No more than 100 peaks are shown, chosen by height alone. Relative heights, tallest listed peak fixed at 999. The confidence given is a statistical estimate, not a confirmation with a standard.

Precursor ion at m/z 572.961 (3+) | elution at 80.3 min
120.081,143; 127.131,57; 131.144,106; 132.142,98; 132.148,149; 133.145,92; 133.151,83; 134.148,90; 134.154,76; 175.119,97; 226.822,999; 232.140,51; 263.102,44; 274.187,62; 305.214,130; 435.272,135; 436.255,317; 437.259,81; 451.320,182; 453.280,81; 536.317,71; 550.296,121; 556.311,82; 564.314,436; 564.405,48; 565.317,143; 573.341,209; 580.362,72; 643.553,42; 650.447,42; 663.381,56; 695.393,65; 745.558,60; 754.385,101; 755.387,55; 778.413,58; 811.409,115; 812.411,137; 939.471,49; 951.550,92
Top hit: [TMTpro]-MQVDQGGFDFLR [99%]
Chemical formula: C70[13C]7H118N18[15N]2O22S
Calculated monoisotopic mass: 1715.8626 Da
Bond coverage: 9 of 11
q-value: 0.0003
Neutral mass: 1715.861 Da
Stretches of unproven order: G7-F8, F10-L11
Matched peaks:
imm F	120.081
tag reporter	127.131
tag reporter	131.144
tag reporter	132.142
tag reporter	132.148
tag reporter	133.145
tag reporter	133.151
tag reporter	134.148
tag reporter	134.154
y1	175.119
internal FD	263.102
intact tag	305.214
y3	435.272
b1	436.255
b1 M+1	437.259
a2	536.317
y4	550.296
b2	564.314
b2 M+1	565.317
b3	663.381
y6	754.385
y6 M+1	755.387
b4	778.413
y7	811.409
y8	939.471

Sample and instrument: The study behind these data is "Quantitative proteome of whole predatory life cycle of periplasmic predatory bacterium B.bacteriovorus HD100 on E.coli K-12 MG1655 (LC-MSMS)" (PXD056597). The sample analysed here came from Bdellovibrio bacteriovorus HD100. Conditions of this sample: strain: HD100 and K-12 MG1655; material: cell pellet; genotype: wild type; medium: Ca/HEPES buffer. For digestion, trypsin was used. Instrument used: Orbitrap Fusion Lumos.